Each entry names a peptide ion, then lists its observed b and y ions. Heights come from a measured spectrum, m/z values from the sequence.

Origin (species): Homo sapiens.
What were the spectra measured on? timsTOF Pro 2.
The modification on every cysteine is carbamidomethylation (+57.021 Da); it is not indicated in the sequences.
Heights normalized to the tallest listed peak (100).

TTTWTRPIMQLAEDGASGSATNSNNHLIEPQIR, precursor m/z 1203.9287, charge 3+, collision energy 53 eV
  513.314 (int. 95.4) y4
  642.357 (int. 93.1) y5
  700.871 (int. 10.3) b12²⁺
  755.441 (int. 100.0) y6
  868.525 (int. 50.6) y7
  957.515 (int. 57.5) b8
  958.962 (int. 10.3) b18²⁺
  983.490 (int. 62.1) y19²⁺

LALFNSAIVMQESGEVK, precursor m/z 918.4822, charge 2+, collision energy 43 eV
  298.213 (int. 94.0) b3
  519.277 (int. 27.7) y5
  559.324 (int. 69.3) b5
  646.356 (int. 75.2) b6
  717.393 (int. 67.3) b7
  776.378 (int. 100.0) y7
  830.477 (int. 81.2) b8
  907.419 (int. 61.4) y8
  929.545 (int. 23.8) b9
  1006.487 (int. 62.4) y9
  1119.571 (int. 73.3) y10
  1190.609 (int. 86.1) y11
  1277.641 (int. 67.3) y12
  1391.683 (int. 85.2) y13
  1538.752 (int. 18.8) y14

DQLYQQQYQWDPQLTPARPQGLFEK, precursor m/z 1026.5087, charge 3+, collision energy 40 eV
  357.177 (int. 51.2) b3
  520.240 (int. 56.0) b4
  571.819 (int. 58.4) y10²⁺
  593.329 (int. 37.6) y5
  648.299 (int. 45.6) b5
  776.357 (int. 100.0) b6
  791.441 (int. 66.4) y14²⁺
  904.416 (int. 20.0) b7
  941.994 (int. 56.0) y16²⁺
  1006.023 (int. 79.2) y17²⁺
  1067.479 (int. 56.0) b8
  1087.555 (int. 75.2) y18²⁺
  1151.584 (int. 57.6) y19²⁺
  1195.538 (int. 22.4) b9
  1215.614 (int. 45.6) y20²⁺
  1243.679 (int. 54.4) y11
  1279.643 (int. 40.0) y21²⁺
  1361.175 (int. 80.8) y22²⁺
  1381.617 (int. 24.0) b10

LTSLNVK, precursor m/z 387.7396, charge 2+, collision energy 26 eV
  246.181 (int. 20.4) y2
  360.224 (int. 57.7) y3
  473.308 (int. 38.4) y4
  529.298 (int. 22.7) b5
  560.340 (int. 74.9) y5
  661.388 (int. 100.0) y6

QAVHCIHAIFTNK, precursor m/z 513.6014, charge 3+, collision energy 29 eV
  261.156 (int. 69.0) y2
  362.203 (int. 50.0) y3
  415.730 (int. 64.8) y7²⁺
  423.706 (int. 77.4) b7²⁺
  436.230 (int. 35.9) b4
  459.224 (int. 100.0) b8²⁺
  509.272 (int. 69.0) y4
  552.287 (int. 85.9) y9²⁺
  620.816 (int. 58.4) y10²⁺
  622.356 (int. 51.4) y5
  693.393 (int. 37.3) y6
  709.345 (int. 61.3) b6
  830.452 (int. 18.3) y7
  943.536 (int. 71.1) y8
  1103.567 (int. 40.1) y9

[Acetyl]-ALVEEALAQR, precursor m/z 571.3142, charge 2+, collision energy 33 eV
  455.250 (int. 18.5) b4
  487.299 (int. 34.3) y4
  558.336 (int. 17.6) y5
  584.293 (int. 18.8) b5
  655.330 (int. 24.8) b6
  687.378 (int. 100.0) y6